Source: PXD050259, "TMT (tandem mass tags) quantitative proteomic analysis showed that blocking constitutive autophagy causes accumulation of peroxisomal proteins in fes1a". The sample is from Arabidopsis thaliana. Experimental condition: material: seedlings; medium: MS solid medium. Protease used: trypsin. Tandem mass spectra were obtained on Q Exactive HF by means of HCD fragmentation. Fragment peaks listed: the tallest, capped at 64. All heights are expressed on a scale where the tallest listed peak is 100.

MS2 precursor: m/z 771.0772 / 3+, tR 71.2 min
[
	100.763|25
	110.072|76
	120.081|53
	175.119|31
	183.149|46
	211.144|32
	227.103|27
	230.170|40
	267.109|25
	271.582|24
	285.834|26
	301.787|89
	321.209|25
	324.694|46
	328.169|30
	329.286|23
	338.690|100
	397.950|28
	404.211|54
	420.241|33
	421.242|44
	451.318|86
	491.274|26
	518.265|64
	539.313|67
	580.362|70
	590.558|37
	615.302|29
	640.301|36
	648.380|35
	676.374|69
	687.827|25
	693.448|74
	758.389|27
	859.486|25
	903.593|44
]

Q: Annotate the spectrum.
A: 451.318 = y1 +K(tmtpro) | 580.362 = y2 +E | 693.448 = y3 +L | 539.313 = b2 +(tmtpro)-AY | 676.374 = b3 +H | 338.690 = b3++ | 404.211 = b4++ +M | 518.265 = b6++ +ID | 640.301 = b8++ +ED | 648.380 = a3 | 183.149 = internal-PL-CO | 211.144 = internal-PL | 227.103 = internal-EP | 110.072 = imm(H)

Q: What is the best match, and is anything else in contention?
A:
1. (tmtpro)-AYHMIDEDEPLLEK(tmtpro) (99%)